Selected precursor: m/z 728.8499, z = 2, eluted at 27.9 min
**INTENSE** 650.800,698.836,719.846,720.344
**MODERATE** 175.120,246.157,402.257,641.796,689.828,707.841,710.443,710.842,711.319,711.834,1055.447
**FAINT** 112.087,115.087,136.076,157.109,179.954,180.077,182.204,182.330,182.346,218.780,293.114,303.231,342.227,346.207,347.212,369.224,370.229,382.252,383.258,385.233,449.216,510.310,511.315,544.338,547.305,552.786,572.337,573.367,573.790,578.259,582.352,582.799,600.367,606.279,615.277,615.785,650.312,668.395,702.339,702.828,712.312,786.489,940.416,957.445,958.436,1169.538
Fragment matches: 175.12 -> y1 +R | 246.16 -> y2 +A | 402.26 -> y3 +R | 582.80 -> y9++ | 293.11 -> b2 +YE | 449.22 -> b3 +R | 578.26 -> b4 +E | 940.42 -> b7 +QYA | 1055.45 -> b8 +D | 606.28 -> b9++ +R | 641.80 -> b10++ +A | 157.11 -> y1-H2O | 385.23 -> y3-NH3 | 573.79 -> y9-H2O++ | 719.85 -> precursor-H2O++ | 720.34 -> precursor-NH3++ | 112.09 -> imm. R-NH3 | 136.08 -> imm. Y
Top candidate: YEREQYADRAR
Assignment confidence: confident, 99%
Modifications: none | Elemental formula: C61H93N21O21 | Precursor error: -0.2 ppm | Backbone bonds with an ion: 7 of 10 | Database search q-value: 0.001

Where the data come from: The sample was obtained from Homo sapiens. Conditions of this sample: strain: U2OS; material: cells (histone gel bands from total extract). Enzyme used for proteolysis: trypsin. Instrument and fragmentation method: Q Exactive HF, HCD.